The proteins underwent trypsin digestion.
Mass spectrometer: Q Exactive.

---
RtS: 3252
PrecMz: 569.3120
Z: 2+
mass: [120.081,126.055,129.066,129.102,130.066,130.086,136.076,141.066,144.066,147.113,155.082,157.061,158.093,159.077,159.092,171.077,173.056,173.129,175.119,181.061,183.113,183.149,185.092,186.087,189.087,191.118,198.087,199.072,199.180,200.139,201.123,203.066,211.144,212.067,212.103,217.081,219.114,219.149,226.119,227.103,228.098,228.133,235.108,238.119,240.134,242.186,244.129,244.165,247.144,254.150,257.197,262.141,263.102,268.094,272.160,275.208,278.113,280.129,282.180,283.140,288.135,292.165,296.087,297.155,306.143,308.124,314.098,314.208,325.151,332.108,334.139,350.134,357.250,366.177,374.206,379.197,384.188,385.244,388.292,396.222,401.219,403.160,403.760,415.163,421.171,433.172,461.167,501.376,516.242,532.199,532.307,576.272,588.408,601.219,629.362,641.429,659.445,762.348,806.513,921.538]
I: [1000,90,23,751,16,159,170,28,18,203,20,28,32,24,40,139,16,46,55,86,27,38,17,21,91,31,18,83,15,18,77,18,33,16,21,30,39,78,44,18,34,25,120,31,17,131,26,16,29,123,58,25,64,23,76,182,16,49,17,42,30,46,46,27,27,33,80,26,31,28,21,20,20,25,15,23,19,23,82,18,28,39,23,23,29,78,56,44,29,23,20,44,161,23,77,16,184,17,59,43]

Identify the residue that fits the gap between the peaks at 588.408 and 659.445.
The peaks are 71.037 apart, matching alanine (A) with residue mass 71.037.

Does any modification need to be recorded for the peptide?
None.

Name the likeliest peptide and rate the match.
ESDFASLLKK
Confidence in the match: almost certain, 99%

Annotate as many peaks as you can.
120.081: Imm-F, 129.102: y1-H2O, 147.113: y1, 659.445: y6, 275.208: y2, 588.408: y5, 130.086: y1-NH3, 254.150: int ASL-H2O, 189.087: a2, 199.072: b2-H2O, 388.292: y3, 314.098: b3-H2O, 272.160: int ASL, 806.513: y7, 257.197: y2-H2O, 461.167: b4-H2O, 501.376: y4, 921.538: y8, 288.135: int FAS-H2O, 217.081: b2, 421.171: int SDFA, 332.108: b3, 306.143: int FAS, 314.208: int SLL, 532.199: b5-H2O, 403.760: y7 2+, 385.244: int ASLL, 334.139: int DFA, 350.134: int SDF, 641.429: y6-H2O

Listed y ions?
y1, y2, y3, y4, y5, y6, y7 and y8.